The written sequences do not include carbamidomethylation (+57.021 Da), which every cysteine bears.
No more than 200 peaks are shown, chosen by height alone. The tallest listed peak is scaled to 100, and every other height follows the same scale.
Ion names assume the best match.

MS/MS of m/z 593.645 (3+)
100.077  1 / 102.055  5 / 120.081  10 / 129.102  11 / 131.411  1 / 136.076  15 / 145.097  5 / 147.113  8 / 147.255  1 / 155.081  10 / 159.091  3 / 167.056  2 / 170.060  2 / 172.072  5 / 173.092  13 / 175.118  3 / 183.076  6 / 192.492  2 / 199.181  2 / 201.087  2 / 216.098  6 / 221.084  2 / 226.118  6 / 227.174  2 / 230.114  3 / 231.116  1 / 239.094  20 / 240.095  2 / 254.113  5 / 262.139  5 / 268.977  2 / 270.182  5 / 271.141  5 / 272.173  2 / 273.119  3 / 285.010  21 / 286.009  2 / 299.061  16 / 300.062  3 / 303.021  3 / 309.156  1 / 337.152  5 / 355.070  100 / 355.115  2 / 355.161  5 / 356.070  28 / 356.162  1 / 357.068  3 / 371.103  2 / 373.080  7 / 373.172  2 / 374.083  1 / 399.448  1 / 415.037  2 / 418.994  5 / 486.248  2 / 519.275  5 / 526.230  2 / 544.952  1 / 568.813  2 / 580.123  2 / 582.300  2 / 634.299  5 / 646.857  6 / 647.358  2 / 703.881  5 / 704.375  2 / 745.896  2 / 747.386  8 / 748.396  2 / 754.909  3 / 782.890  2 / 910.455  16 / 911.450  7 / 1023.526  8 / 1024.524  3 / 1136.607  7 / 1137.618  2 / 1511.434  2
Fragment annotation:
147.113,y1
262.139,y2
519.275,y4
634.299,y5
747.386,y6
910.455,y7
1023.526,y8
1136.607,y9
568.813,y9++
646.857,y11++
703.881,y12++
201.087,b2
373.172,b4
129.102,y1-H2O
745.896,y13-NH3++
183.076,b2-H2O
254.113,b3-H2O
355.161,b4-H2O
526.230,b6-H2O
102.055,a1
173.092,a2
270.182,internal GVL
271.141,internal NGV
273.119,internal TNG
136.076,imm. Y
356.162,b4-H2O M+1
647.358,y11++ M+1
748.396,y6 M+1
1024.524,y8 M+1
1137.618,y9 M+1
Peptide: EAATNGVLLYLDKEDK (very strong)
Modifications: none; Elemental formula: C78H127N19O28; Monoisotopic mass: 1777.9098 Da; Explained intensity: 35%; Bond coverage: 11 of 15; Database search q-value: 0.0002

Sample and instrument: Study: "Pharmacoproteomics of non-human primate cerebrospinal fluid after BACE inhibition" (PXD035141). The sample analysed here came from Macaca mulatta. Protease for the digest: trypsin. For these measurements the instrument was Q Exactive and fragmentation was done by HCD.